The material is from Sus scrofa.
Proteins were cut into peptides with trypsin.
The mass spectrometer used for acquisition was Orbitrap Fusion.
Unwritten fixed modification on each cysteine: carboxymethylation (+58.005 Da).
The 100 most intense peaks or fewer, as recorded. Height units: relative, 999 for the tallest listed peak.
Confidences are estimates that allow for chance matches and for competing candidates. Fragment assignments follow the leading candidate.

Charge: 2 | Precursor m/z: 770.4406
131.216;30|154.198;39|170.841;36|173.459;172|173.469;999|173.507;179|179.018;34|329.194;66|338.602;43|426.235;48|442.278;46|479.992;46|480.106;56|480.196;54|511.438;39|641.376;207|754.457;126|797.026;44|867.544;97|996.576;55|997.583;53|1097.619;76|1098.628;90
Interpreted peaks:
329.194	y3
442.278	y4
641.376	y7
754.457	y8
867.544	y9
996.576	y10
997.583	y10 isotope
Putative peptide: LDTLTELLGAALGPR
Assignment confidence: secure
Modified residues: none
Molecular formula: C68H118N18O22
Error: -0.1 ppm
Residues whose order the peaks leave open: L1-T5, G9-A11, G13-R15